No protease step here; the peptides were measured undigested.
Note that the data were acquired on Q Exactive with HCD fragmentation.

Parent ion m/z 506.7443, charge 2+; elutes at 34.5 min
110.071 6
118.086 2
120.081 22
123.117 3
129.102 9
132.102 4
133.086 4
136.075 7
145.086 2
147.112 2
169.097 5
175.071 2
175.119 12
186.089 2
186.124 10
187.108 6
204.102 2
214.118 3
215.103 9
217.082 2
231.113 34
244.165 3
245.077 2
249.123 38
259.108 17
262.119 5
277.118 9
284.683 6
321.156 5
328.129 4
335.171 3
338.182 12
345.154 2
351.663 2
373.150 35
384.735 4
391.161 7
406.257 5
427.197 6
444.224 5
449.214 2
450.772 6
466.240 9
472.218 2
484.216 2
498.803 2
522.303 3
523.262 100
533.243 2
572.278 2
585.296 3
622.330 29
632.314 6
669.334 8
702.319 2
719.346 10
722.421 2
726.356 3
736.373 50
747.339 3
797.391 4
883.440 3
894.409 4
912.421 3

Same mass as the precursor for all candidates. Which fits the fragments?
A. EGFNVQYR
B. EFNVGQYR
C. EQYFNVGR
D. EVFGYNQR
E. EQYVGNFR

Candidate B. Number of matched b and y ions: 4 for A, 9 for B, 2 for C, 2 for D and 2 for E.

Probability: 99%
Explained peaks:
- 175.119: y1
- 338.182: y2
- 466.240: y3
- 523.262: y4
- 622.330: y5
- 736.373: y6
- 883.440: y7
- 277.118: b2
- 391.161: b3
- 321.156: y2-NH3
- 449.214: y3-NH3
- 719.346: y6-NH3
- 259.108: b2-H2O
- 373.150: b3-H2O
- 472.218: b4-H2O
- 249.123: a2
- 186.124: NV-CO internal
- 214.118: NV internal
- 262.119: FN internal
- 120.081: imm F
- 136.075: imm Y